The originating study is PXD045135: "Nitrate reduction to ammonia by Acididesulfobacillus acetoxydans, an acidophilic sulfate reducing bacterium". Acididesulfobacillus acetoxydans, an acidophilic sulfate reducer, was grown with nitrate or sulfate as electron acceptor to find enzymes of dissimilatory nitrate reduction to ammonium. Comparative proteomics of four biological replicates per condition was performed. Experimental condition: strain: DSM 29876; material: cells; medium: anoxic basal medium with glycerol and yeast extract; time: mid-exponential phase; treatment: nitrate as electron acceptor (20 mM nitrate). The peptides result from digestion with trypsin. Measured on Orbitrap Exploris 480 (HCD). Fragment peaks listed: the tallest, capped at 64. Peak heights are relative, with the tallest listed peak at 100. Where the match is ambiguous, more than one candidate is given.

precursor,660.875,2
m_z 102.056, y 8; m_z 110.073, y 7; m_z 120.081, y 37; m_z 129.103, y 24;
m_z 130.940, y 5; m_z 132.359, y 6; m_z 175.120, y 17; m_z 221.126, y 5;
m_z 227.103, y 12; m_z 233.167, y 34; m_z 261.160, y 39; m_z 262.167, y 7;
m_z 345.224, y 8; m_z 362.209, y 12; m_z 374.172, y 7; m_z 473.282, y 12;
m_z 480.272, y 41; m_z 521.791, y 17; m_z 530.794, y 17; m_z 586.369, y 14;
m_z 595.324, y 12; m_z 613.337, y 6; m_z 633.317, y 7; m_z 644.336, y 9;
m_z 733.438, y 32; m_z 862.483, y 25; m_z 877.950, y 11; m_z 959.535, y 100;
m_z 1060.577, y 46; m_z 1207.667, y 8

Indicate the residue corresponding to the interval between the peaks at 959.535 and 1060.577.
Spacing 101.042 -> threonine (T), residue mass 101.048.

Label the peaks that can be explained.
175.12 y1; 345.22 y3; 473.28 y4; 586.37 y5; 733.44 y6; 862.48 y7; 959.54 y8; 480.27 y8++; 1060.58 y9; 530.79 y9++; 1207.67 y10; 261.16 b2; 362.21 b3; 521.79 y9-H2O++; 595.32 y10-H2O++; 233.17 a2; 227.10 internal PE; 374.17 internal PEF; 102.06 E immonium; 120.08 F immonium

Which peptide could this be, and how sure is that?
#1 IFTPEFLQGLR 0.99

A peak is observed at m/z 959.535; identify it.
That's y8 at m/z 959.535, in other words the last 8 residues (PEFLQGLR), charge 1+.

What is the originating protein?
Major facilitator superfamily transporter (DEACI_0284, A0A8S0W1P3), residues 225 to 235.

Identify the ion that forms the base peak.
What appears at m/z 959.535 is y8, namely the last 8 residues (PEFLQGLR), charge 1+.

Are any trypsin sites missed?
No, none.